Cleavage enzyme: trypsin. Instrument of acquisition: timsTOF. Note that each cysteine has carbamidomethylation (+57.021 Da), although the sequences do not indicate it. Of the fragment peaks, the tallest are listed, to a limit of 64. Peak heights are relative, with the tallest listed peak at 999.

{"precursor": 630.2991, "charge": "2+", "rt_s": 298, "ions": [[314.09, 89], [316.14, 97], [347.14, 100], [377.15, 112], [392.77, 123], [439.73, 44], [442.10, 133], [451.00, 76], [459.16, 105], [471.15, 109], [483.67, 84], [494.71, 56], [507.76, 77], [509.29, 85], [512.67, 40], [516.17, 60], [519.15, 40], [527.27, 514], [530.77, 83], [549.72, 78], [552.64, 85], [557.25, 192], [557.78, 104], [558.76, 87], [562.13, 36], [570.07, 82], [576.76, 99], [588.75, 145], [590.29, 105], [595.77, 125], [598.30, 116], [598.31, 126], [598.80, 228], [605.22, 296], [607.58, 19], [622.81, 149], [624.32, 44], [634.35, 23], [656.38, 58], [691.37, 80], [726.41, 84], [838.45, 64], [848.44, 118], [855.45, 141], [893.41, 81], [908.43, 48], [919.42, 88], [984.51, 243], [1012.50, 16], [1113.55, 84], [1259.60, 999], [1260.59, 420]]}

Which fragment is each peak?
ion	m/z
y5	527.27
y7 +AK	726.41
y8 +E	855.45
y9 +E	984.51
b6	605.22
b11^2	557.25
b5-H2O	516.17
parent-CH4SO^2	598.30

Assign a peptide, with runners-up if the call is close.
M(ox)GAEEAKPPEGK
Probability: 0.99

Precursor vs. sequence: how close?
The m/z calculates to 630.3005, so the error is -2.1 ppm.

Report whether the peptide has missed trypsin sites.
Missed sites: 0.